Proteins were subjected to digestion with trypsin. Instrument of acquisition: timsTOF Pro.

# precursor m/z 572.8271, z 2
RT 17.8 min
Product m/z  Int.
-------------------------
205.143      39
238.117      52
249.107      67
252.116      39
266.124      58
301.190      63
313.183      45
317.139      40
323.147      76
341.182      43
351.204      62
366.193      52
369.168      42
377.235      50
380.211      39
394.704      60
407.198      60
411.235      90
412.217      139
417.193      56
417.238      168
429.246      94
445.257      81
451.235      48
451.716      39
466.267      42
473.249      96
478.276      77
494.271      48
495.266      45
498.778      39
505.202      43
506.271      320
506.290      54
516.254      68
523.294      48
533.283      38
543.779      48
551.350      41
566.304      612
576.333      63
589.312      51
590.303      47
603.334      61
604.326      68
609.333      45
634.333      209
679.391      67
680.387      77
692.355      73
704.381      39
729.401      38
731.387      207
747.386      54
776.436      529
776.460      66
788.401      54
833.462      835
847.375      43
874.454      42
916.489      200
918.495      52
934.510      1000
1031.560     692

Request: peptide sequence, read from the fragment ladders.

Precursor at m/z 572.8271 and 2+, hence neutral mass 1143.640 Da.

Starting from water plus a proton (19.018), the y series reads from the C-terminus:
y ion 301.190: +282.172 = an unresolved gap
y ion 429.246: +128.056 = Q
y ion 566.304: +137.058 = H
y ion 679.391: +113.087 = L/I
y ion 776.436: +97.045 = P
y ion 833.462: +57.026 = G
y ion 934.510: +101.048 = T
y ion 1031.560: +97.050 = P
Taking the last y ion from MH+ leaves 113.09 = L/I

Putting the steps together: LPTGPLHQ<gap 282.172>. This is not a full sequence. Leu and Ile weigh the same, so both are written L.

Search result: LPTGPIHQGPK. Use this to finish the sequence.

- GPK: calculated 282.169, observed 282.172
Peptide mass: 1143.640 Da (calculated).

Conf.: 99%
Identified fragments: 301.190 = y3, 429.246 = y4, 566.304 = y5, 679.391 = y6, 776.436 = y7, 833.462 = y8, 417.238 = y8++, 934.510 = y9, 1031.560 = y10, 466.267 = b5, 411.235 = y4-H2O, 412.217 = y4-NH3, 380.211 = y7-NH3++, 916.489 = y9-H2O, 351.204 = b4-H2O, 266.124 = internal HQ, 323.147 = internal HQG, 533.283 = internal PIHQG